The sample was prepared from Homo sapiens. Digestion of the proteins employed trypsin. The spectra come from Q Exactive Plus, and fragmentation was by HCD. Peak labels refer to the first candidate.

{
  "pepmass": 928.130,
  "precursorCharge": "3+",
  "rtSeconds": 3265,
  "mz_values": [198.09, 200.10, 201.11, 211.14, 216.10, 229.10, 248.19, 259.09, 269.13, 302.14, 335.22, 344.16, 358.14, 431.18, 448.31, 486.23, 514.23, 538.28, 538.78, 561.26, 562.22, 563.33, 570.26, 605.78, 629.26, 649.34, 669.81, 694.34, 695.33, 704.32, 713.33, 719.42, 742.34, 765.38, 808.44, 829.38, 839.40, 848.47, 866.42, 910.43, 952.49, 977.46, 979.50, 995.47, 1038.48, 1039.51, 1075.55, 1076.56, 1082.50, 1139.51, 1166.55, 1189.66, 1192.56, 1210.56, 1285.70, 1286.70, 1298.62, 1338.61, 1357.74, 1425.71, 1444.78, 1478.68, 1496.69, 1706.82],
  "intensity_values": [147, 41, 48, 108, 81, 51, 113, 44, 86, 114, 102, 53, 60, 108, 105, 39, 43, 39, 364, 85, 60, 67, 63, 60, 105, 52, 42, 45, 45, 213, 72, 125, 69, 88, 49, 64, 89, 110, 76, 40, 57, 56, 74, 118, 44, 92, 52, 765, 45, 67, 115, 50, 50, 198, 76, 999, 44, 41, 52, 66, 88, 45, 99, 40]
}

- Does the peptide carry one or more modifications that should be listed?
  Yes - a SILAC label on K6 and a SILAC label on K27.

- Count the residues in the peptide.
  Peptide length = 27 residues.

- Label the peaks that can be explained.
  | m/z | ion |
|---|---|
| 1286.70 | y12 |
| 1076.56 | y10 |
| 538.78 | y10++ |
| 704.32 | b14-H2O++ |
| 1210.56 | b12 |
| 198.09 | internal-QS-H2O |
| 719.42 | y7 |
| 995.47 | b9 |
| 302.14 | b3 |
| 248.19 | y2 |
| 848.47 | y8 |
| 211.14 | internal-PL |
| 431.18 | b4 |
| 629.26 | internal-PMEGVD |
| 448.31 | y4 |
| 335.22 | y3 |
| 1496.69 | b15 |
| 765.38 | b7 |
| 1444.78 | y14 |
| 561.26 | b11-H2O++ |
| 216.10 | internal-QS |
| 866.42 | b8 |
| 979.50 | y9 |
| 713.33 | b14++ |
| 563.33 | y5 |
| 1139.51 | b11 |
| 570.26 | b11++ |
| 562.22 | b5 |
| 605.78 | b12++ |
| 358.14 | internal-PME |
| 977.46 | b9-H2O |
| 344.16 | internal-SGAQ |
| 1357.74 | y13 |
| 229.10 | internal-PM |
| 1192.56 | b12-H2O |
| 201.11 | internal-PM-CO |
| 694.34 | b6 |
| 1082.50 | b10 |
| 1478.68 | b15-H2O |
| 259.09 | internal-EE |
| 514.23 | internal-PMEGV |
| 669.81 | b13++ |
| 1338.61 | b13 |
| 200.10 | internal-AQ |
| 1706.82 | b17 |

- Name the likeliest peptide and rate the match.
  TAEEMK(+4)ATESGAQSAPLPMEGVDISPK(+4) (99%)